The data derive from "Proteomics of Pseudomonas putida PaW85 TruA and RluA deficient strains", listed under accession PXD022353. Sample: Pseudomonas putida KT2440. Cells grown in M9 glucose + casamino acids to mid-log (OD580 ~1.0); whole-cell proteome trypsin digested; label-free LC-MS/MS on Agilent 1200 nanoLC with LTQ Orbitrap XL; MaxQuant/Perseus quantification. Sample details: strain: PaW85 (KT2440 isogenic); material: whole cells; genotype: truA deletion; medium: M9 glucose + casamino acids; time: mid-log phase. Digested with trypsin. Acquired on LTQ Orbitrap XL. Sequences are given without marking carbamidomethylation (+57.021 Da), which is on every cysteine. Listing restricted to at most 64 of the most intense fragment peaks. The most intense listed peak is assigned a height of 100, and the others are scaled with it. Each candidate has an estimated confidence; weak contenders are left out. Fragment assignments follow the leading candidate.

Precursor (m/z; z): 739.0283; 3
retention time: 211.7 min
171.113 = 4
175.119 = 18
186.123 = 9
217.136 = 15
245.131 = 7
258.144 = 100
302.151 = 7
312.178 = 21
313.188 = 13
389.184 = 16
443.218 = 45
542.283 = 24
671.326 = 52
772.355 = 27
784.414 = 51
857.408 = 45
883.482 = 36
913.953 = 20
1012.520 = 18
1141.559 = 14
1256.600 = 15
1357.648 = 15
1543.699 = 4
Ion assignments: 171.11 int GL | 175.12 y1 | 217.14 int LM-CO | 245.13 int LM | 258.14 b3 | 302.15 int GLM | 312.18 y2 | 389.18 b4 | 443.22 y3 | 542.28 y4 | 671.33 y5 | 772.36 y13++ | 784.41 y6 | 857.41 y15++ | 883.48 y7 | 913.95 y16++ | 1012.52 y8 | 1141.56 y9 | 1256.60 y10 | 1357.65 y11 | 1543.70 y13
Ranking:
1) SGLMLGLGETDEEVIEVMHR: near certain
PTMs: none | Monoisotopic mass: 2214.0661 Da | Intensity explained: 96% | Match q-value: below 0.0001 | Protein: Lipoyl synthase (lipA, Q88DM5) | Taxon: Pseudomonas putida | Stretches of unproven order: S1-L3, G6-L7, G8-E9